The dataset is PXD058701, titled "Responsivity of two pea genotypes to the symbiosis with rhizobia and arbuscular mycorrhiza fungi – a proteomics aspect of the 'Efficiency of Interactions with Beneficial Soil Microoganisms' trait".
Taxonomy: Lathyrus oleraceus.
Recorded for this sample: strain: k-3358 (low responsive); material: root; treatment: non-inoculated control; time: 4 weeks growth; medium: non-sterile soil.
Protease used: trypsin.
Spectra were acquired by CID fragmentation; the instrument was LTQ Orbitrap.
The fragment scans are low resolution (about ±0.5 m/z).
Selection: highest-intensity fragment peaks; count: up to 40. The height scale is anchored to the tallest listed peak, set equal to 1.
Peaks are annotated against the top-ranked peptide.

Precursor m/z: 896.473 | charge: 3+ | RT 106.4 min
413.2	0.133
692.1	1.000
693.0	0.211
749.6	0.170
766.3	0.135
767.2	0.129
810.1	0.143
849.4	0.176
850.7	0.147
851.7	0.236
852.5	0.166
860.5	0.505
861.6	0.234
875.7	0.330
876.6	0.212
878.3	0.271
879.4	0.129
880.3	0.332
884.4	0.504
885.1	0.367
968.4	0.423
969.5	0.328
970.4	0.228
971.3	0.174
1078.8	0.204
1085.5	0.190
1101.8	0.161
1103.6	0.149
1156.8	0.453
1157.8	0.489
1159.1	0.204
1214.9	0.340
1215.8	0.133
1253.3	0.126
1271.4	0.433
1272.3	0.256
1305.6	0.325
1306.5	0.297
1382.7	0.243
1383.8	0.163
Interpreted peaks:
968.4 → y8
1382.7 → y12
692.1 → y12++
749.6 → y13++
849.4 → y15++
1078.8 → y19++
1103.6 → b9
1305.6 → b11
766.3 → b13++
810.1 → b14++
860.5 → b15++
1101.8 → b19++
1157.8 → b20++
1214.9 → b21++
1271.4 → b22++
1085.5 → b9-H2O
851.7 → b15-H2O++
1156.8 → y20++ or y10
969.5 → y8 13C
1306.5 → b11 13C
1383.8 → y12 13C
Call: YVIRPYTPISDPESTGYFDLLIK (almost certain)
Chemical formula: C127H191N27O37
Theoretical neutral mass: 2686.3894 Da
Bonds covered: 12 of 22
Protein: NADH-cytochrome b5 reductase (KIW84_041359, A0A9D4XCF2)
Residues: 137-159
Species: Pisum sativum
Precursor neutral mass: 2686.397 Da
Order taken from the database: Y1-R4, P5-P8, P12-E13, G16-D19